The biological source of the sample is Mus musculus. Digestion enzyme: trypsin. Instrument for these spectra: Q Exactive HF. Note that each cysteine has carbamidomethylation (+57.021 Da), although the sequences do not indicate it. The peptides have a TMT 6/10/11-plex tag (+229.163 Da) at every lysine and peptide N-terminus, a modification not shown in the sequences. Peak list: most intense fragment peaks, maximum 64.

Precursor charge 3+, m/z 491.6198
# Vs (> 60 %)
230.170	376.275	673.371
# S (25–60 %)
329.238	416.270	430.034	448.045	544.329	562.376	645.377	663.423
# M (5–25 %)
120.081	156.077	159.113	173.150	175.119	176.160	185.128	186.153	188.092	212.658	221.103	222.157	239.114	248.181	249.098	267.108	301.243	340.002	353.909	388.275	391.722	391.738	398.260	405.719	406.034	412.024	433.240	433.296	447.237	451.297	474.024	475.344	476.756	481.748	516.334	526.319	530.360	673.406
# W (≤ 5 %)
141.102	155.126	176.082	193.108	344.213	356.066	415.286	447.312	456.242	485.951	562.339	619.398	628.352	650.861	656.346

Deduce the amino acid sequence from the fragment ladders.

The precursor has m/z 491.6198 and charge 3+, which gives a neutral mass of 1471.838 Da.

y series read C-terminus first; origin at water plus a proton (19.018):
y1 376.275: +357.257 = K(+229.16)
y2 475.344: +99.069 = V
y3 562.376: +87.032 = S
y4 663.423: +101.047 = T
Gap from the last y ion to MH+: 809.42 = residues left unassigned

Start at 1.007 (a proton) and follow the b series from the N-terminus:
b1 329.238: +328.231 = V with the terminal +229.16
b2 416.270: +87.032 = S
b3 544.329: +128.059 = Q
b4 673.371: +129.042 = E

Joining the ladders at b 673.371 and y 663.423: 137.06 = H

The match is the peptide VSQEHTSVK. Its calculated mass is 1471.840 Da.

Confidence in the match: 99%
Interpreted peaks: internal-HT-H2O (221.103) | tag ion (230.170) | internal-HT (239.114) | internal-EH-H2O (249.098) | internal-EH (267.108) | a1 (301.243) | b1 (329.238) | y1 (376.275) | a2 (388.275) | y5-H2O^2 (391.738) | b2-H2O (398.260) | b5^2 (405.719) | b2 (416.270) | b6-H2O^2 (447.237) | b6^2 (456.242) | y2 (475.344) | a3 (516.334) | b3-H2O (526.319) | b3 (544.329) | y3 (562.376) | a4 (645.377) | b4-NH3 (656.346) | y4 (663.423) | b4 (673.371)